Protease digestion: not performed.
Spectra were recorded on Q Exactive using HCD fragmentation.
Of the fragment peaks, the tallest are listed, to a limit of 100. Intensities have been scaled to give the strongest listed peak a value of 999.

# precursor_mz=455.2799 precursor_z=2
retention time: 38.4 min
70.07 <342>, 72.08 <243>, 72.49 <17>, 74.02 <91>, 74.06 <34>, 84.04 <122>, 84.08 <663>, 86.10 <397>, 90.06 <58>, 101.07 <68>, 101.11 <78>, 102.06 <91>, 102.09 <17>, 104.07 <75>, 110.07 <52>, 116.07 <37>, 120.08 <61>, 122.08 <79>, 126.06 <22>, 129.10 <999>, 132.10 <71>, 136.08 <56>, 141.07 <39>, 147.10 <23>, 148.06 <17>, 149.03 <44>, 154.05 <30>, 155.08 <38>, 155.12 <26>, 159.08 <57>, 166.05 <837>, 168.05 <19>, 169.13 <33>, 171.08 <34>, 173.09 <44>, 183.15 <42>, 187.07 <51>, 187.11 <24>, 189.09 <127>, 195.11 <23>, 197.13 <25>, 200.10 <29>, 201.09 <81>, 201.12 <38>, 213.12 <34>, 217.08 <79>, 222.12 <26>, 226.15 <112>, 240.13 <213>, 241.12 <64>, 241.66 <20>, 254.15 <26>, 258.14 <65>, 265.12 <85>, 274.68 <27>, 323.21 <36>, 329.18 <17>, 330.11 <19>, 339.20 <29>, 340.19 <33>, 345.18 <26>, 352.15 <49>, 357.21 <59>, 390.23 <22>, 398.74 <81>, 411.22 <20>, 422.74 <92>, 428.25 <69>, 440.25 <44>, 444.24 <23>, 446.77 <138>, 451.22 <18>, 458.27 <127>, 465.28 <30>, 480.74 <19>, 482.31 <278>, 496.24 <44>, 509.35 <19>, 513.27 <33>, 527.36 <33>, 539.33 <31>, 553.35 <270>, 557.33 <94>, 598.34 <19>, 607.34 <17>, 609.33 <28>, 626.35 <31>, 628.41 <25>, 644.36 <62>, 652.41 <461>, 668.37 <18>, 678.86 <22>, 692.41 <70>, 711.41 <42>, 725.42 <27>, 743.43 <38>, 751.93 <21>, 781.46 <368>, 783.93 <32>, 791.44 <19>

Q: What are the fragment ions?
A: y1 +L = 132.10, y4 +PPR = 482.31, y4 2+ = 241.66, y5 +A = 553.35, y6 +V = 652.41, y7 +E = 781.46, b2 +KE = 258.14, b3 +V = 357.21, b4 +A = 428.25, y4-NH3 = 465.28, b2-H2O = 240.13, b2-NH3 = 241.12, b3-H2O = 339.20, b3-NH3 = 340.19, b4-NH3 = 411.22, b5-H2O 2+ = 254.15, a1 = 101.11, p-NH3 2+ = 446.77, imm(P) = 70.07, imm(V) = 72.08, imm(E-H2O) = 84.04, imm(K-NH3) = 84.08, imm(L/I) = 86.10, imm(E) = 102.06

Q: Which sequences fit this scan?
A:
  KEVAPPRL (confidence 99%)